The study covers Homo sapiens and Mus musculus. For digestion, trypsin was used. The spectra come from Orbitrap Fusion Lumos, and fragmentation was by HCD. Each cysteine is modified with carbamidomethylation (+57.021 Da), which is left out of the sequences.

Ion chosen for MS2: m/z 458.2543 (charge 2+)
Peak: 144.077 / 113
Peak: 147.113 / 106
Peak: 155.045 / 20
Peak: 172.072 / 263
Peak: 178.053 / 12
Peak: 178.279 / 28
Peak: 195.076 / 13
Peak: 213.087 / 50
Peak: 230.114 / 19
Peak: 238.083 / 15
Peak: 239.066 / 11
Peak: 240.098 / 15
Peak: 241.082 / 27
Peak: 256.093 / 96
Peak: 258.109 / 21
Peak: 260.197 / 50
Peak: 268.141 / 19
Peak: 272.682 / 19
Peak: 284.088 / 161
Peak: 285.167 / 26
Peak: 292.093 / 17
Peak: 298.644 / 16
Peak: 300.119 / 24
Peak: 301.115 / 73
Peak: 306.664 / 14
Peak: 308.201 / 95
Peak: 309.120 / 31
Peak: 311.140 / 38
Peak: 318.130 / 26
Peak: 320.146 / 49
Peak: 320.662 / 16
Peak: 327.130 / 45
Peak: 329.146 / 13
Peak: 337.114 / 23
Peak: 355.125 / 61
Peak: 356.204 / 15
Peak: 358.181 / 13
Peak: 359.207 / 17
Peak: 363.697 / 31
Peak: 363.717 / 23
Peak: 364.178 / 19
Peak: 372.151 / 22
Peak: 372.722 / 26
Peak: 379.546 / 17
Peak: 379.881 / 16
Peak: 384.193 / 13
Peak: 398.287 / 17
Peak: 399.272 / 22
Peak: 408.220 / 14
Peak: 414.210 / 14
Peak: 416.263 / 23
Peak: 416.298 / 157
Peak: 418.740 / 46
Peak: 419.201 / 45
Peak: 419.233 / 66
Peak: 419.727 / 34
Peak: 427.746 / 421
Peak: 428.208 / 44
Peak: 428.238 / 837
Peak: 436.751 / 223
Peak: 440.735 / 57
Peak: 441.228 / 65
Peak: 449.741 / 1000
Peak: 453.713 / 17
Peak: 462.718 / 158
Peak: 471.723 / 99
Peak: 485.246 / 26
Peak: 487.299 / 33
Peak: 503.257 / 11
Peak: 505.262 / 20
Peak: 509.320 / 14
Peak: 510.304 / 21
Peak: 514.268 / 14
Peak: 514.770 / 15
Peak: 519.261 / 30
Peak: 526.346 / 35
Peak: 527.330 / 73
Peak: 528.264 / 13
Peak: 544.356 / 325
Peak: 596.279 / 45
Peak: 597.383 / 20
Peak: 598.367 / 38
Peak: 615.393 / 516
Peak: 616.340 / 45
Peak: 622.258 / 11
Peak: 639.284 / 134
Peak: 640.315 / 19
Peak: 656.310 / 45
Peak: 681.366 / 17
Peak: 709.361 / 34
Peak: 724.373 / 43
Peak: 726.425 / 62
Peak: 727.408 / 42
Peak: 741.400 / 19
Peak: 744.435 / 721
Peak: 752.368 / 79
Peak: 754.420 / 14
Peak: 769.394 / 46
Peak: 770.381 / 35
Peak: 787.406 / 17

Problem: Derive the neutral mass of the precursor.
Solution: Taking the proton mass 1.00728 off the m/z and then multiplying by 2 gives 914.494 Da.

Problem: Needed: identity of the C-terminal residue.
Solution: Lysine, symbol K.

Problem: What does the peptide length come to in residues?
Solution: 7 amino acid residues.

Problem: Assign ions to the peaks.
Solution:
m/z 147.113: y1
m/z 260.197: y2
m/z 416.298: y3
m/z 544.356: y4
m/z 272.682: y4^2
m/z 615.393: y5
m/z 308.201: y5^2
m/z 744.435: y6
m/z 372.722: y6^2
m/z 172.072: b1
m/z 301.115: b2
m/z 372.151: b3
m/z 656.310: b5
m/z 769.394: b6
m/z 398.287: y3-H2O
m/z 399.272: y3-NH3
m/z 526.346: y4-H2O
m/z 527.330: y4-NH3
m/z 598.367: y5-NH3
m/z 726.425: y6-H2O
m/z 727.408: y6-NH3
m/z 363.717: y6-H2O^2
m/z 284.088: b2-NH3
m/z 355.125: b3-NH3
m/z 639.284: b5-NH3
m/z 320.146: b5-NH3^2
m/z 752.368: b6-NH3
m/z 144.077: a1
m/z 741.400: a6
m/z 449.741: precursor-NH3^2
m/z 285.167: int QR
m/z 329.146: int EAQ
m/z 356.204: int AQR
m/z 485.246: int EAQR

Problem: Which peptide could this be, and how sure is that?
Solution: [Carbamyl]-QEAQRLK 0.85 or anything else 0.15